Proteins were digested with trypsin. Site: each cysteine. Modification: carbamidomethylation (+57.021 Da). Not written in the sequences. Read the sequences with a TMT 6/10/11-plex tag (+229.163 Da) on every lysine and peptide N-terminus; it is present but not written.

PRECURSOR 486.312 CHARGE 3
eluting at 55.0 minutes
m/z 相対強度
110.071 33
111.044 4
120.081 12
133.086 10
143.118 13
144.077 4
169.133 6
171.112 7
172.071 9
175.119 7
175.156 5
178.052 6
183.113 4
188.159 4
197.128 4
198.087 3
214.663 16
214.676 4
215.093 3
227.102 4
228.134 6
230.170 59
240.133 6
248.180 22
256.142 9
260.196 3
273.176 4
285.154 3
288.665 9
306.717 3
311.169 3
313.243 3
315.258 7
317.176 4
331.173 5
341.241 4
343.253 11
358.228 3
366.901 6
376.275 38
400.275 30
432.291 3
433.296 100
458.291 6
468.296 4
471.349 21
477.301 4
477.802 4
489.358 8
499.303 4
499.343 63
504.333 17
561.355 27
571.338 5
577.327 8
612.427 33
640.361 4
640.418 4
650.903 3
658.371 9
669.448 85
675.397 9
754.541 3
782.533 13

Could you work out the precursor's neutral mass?
1455.914 Da [(m/z − 1.00728) × 3].

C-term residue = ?
Lysine (K)

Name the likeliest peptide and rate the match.
  IGVLGLNGAGK [high, 99%]

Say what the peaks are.
376.275: y1
433.296: y2
504.333: y3
561.355: y4
675.397: y5
343.253: b1
400.275: b2
499.343: b3
612.427: b4
669.448: b5
782.533: b6
658.371: y5-NH3
315.258: a1
471.349: a3
754.541: a6
143.118: LG-CO internal
144.077: NG-CO internal
171.112: LG internal
172.071: NG internal
228.134: LN internal
285.154: GLN internal
230.170: intact tag

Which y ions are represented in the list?
y1, y2, y3, y4 and y5.

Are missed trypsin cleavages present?
Zero missed sites.

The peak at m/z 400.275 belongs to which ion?
The ion observed at m/z 400.275 is b2. It represents the first 2 residues (IG), charge 1+.